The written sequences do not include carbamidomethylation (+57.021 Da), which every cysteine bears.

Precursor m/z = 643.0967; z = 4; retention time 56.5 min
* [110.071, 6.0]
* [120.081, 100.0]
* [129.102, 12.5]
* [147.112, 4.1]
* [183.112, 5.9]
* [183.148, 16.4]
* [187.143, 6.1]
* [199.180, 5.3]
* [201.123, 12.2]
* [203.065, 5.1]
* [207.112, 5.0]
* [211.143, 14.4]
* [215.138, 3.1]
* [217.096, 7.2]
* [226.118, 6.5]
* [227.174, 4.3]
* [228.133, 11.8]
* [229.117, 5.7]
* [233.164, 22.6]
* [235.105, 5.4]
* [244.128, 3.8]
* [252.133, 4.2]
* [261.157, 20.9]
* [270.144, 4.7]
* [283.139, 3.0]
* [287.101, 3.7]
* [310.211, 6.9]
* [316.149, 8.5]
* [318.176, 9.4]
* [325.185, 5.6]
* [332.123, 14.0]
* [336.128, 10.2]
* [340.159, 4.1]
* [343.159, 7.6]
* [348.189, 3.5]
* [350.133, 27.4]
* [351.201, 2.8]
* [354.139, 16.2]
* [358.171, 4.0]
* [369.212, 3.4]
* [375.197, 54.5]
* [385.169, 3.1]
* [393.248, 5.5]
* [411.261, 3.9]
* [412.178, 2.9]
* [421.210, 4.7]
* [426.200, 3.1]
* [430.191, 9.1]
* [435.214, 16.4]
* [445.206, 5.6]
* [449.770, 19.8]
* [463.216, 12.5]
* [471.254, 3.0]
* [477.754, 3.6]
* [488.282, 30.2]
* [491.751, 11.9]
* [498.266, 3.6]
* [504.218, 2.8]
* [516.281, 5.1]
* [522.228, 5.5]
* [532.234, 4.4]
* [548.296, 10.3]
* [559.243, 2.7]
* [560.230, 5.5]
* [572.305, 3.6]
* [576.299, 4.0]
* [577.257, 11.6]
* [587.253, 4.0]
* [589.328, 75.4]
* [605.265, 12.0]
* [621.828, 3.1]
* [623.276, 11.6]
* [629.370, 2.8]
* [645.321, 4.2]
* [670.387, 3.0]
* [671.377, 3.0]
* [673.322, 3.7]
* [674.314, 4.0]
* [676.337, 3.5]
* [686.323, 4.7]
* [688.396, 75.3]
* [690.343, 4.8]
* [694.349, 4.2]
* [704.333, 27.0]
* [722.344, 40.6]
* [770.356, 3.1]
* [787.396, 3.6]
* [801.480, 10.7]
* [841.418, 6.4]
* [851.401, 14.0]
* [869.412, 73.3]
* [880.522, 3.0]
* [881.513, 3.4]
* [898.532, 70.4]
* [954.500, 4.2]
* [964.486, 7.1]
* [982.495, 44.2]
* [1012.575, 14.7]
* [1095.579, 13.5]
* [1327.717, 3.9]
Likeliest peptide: ESHPATVFILFSDLNPLVTLGGNK - 99%
Mods: none
Precursor error: -0.4 ppm
Share of listed intensity explained: 89%
Backbone bonds with an ion: 18 of 23
From protein: NAD-capped RNA hydrolase NUDT12 (NUDT12, Q9BQG2)
Position in protein: 143-166
Taxon: Homo sapiens
Neutral mass: 2568.358 Da
Stretches of unproven order: E1-H3, P4-A5, S12-L14
Identified fragments:
110.07  imm. H
120.08  imm. F
129.10  y1-H2O
147.11  y1
183.11  internal TV-H2O
183.15  internal PL-CO
187.14  internal TL-CO
199.18  internal IL-CO
201.12  internal TV
203.07  internal SD
207.11  internal FS-CO
211.14  internal PL
215.14  internal TL
217.10  b4-H2O 2+
227.17  internal IL
228.13  internal LN
229.12  internal DL
235.11  internal FS
244.13  y2-NH3
252.13  internal PAT-H2O
261.16  y2
270.14  internal PAT
310.21  internal PLV
316.15  internal SDL
318.18  y3
325.19  internal LNP
332.12  internal FSD-H2O
336.13  b3-H2O
343.16  internal DLN
348.19  internal TVF
350.13  internal FSD
354.14  b3
358.17  y4-NH3
369.21  internal PATV
375.20  y4
411.26  internal PLVT
426.20  b8-H2O 2+
430.19  internal SDLN
435.21  b8 2+
449.77  y9 2+
463.22  internal LFSD
471.25  y5-NH3
488.28  y5
491.75  b9 2+
504.22  b5-H2O
516.28  internal PATVF
522.23  b5
548.30  b10 2+
572.31  y6-NH3
589.33  y6
605.27  b6-H2O
621.83  b11 2+
623.28  b6
670.39  y7-H2O
688.40  y7
694.35  a7
704.33  b7-H2O
722.34  b7
801.48  y8
841.42  a8
851.40  b8-H2O
869.41  b8
880.52  y9-H2O
881.51  y9-NH3
898.53  y9
954.50  a9
964.49  b9-H2O
982.50  b9
1012.58  y10
1095.58  b10
1327.72  y13

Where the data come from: The sample was taken from Homo sapiens. The digestion used trypsin. Dissociation method: HCD.